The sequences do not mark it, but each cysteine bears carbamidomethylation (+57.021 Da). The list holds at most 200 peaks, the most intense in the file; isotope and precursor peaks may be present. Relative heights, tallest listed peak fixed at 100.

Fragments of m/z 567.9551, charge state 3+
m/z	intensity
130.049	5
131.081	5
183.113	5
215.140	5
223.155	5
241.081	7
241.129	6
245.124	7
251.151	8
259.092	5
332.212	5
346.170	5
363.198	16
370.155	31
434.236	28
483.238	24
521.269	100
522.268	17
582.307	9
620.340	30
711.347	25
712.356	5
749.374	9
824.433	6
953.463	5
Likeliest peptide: TMHLVELEEVSATRS [0.99]
Elemental formula: C71H120N20O26S; Calculated mass: 1700.8403 Da; Precursor mass error: +1.8 ppm; Neutral mass: 1700.843 Da; Residues the ladder does not order: T1-H3, T13-S15
Peak annotations: 521.269 [y5], 370.155 [b3], 620.340 [y6], 434.236 [y4], 711.347 [b6], 483.238 [b4], 522.268 [y5 iso1], 363.198 [y3], 582.307 [b5], 749.374 [y7], 251.151 [internal HL], 241.081 [internal EE-H2O], 245.124 [y2-NH3], 824.433 [b7], 259.092 [internal EE], 346.170 [y3-NH3], 223.155 [internal HL-CO], 712.356 [b6 iso1]

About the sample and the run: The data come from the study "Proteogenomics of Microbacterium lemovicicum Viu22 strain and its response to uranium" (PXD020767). The biological material was derived from Microbacterium sp. LEw-1055. Conditions of this sample: strain: Viu22. Digestion was done with trypsin. Recorded on Q Exactive HF.